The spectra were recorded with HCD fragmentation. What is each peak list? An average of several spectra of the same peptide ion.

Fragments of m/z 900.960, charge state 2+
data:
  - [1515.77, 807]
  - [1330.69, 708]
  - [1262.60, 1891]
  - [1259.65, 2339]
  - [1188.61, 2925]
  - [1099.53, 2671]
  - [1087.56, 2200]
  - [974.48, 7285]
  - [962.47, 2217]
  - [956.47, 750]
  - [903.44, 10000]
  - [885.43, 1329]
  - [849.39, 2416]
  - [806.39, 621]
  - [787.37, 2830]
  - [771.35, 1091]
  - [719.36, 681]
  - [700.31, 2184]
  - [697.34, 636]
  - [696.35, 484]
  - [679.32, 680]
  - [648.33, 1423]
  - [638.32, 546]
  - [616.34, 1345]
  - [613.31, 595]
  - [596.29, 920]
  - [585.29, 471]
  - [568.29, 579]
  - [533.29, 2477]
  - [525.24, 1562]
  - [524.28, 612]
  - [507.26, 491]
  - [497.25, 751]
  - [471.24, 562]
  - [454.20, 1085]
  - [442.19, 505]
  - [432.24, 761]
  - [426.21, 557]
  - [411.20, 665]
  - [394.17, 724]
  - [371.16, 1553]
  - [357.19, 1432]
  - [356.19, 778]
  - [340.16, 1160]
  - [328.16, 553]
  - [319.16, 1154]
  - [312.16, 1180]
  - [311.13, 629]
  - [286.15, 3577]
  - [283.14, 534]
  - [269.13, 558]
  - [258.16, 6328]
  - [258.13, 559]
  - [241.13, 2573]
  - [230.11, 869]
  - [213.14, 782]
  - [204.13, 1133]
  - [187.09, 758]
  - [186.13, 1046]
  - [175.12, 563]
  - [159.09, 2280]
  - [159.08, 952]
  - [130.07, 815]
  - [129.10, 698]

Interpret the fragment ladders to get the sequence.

The precursor ion at m/z 900.960 carries charge 2+, so its neutral mass is 1799.905 Da.

y ladder, starting at 19.018 for water plus a proton, read from the C-terminus:
y2 204.13: +185.11 = a gap consistent with G + K
y3 319.16: +115.03 = D
y4 432.24: +113.08 = L/I
y5 533.29: +101.05 = T
y6 648.33: +115.04 = D
y7 719.36: +71.03 = A
y8 806.39: +87.03 = S
y9 903.44: +97.05 = P
y10 974.48: +71.04 = A
y11 1087.56: +113.08 = L/I
y12 1188.61: +101.05 = T
y13 1259.65: +71.04 = A
y14 1330.69: +71.04 = A
y16 1515.77: +185.08 = a gap consistent with A + N, or G + Q
Whole peptide (MH+) minus the last y ion: 285.14 = a gap consistent with E + R, or V + W

b series, read from the N-terminus, starting from a proton (1.007):
b2 286.15: +285.14 = a gap consistent with E + R, or V + W
b3 357.19: +71.04 = A
b4 471.24: +114.05 = N
b6 613.31: +142.07 = a mass that would fit A + A

Putting the steps together: (285.14 Da)ANAATLAPSADTLD(185.11 Da). This is not a full sequence. I and L are not distinguished.

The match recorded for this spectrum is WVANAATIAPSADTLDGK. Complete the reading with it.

The gap of 285.14 is WV, calculated 285.148.
The gap of 185.11 is GK, calculated 185.116.
Peptide mass: 1799.905 Da (calculated).

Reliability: 99%
Annotated peaks:
ion	m/z
y9	903.44
y10	974.48
a2	258.16
b2	286.15
y12	1188.61
y5	533.29
y13	1259.65
W immonium	159.09
y11	1087.56
b5-NH3	525.24
int(PSAD)	371.16
b3	357.19
y6	648.33
y9-H2O	885.43
y3	319.16
y2	204.13
y2-H2O	186.13
int(SA)	159.08
b6-NH3	596.29
y16	1515.77
int(VANA)	356.19
y4	432.24
y10-H2O	956.47
y14	1330.69
y1-H2O	129.10
y7	719.36
y8	806.39
b6	613.31
b4	471.24
int(ANAA)	328.16
b7-H2O	696.35
int(PSADTL)	585.29